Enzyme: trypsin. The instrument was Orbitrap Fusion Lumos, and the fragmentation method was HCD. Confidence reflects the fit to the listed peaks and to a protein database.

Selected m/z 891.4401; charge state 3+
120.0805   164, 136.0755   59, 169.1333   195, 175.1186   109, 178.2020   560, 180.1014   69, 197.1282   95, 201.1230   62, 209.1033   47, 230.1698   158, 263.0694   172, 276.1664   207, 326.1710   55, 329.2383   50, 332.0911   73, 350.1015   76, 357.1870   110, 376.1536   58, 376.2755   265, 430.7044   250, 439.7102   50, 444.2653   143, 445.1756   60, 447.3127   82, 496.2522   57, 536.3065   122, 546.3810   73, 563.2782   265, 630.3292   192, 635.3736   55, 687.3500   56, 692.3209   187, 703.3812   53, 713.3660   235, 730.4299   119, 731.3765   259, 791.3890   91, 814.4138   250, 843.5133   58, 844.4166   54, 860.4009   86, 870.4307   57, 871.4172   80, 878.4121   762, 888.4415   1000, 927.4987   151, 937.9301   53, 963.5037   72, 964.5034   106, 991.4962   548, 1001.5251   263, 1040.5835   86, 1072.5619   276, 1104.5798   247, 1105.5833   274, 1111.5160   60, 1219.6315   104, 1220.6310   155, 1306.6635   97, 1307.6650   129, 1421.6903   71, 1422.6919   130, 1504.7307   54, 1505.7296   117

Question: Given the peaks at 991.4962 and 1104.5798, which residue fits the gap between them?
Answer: Measured gap 113.0836 versus residue mass 113.0841: a match to leucine or isoleucine (L/I).

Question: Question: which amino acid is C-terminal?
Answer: That is arginine (R).

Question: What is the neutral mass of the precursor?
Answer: The m/z less the proton mass (1.00728), all multiplied by 3, is 2671.298 Da.

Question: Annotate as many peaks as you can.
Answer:
120.0805,imm(F)
169.1333,int(PV-CO)
175.1186,y1
197.1282,int(PV)
230.1698,whole tag
263.0694,int(M[Oxidation]D)
276.1664,y2
326.1710,int(PVE)
329.2383,b1
332.0911,int(M[Oxidation]DS-H2O)
350.1015,int(M[Oxidation]DS)
376.1536,int(IM[Oxidation]D)
444.2653,b2
563.2782,y5
630.3292,b4
692.3209,y6
703.3812,a5
713.3660,b5-H2O
731.3765,b5
791.3890,y7
814.4138,b6-CH4SO
860.4009,b6-H2O
870.4307,y8-H2O
871.4172,y8-NH3
878.4121,b6
888.4415,y8
927.4987,b7-CH4SO
963.5037,a7
991.4962,b7
1001.5251,y9
1040.5835,b8-CH4SO
1072.5619,y10
1104.5798,b8
1105.5833,b8 13C
1219.6315,y11
1220.6310,y11 13C
1306.6635,y12
1307.6650,y12 13C
1421.6903,y13
1504.7307,y14-CH4SO

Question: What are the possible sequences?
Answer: [TMT6plex]-VDGETM[Oxidation]IIM[Oxidation]DSFALPVEGTETR
Posterior probability: 99%

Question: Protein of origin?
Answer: COP9 signalosome complex subunit 5 (Cops5, O35864), residues 85 to 106.

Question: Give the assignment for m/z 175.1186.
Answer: The annotation at m/z 175.1186 is y1, which stands for the last residue (R), charge 1+.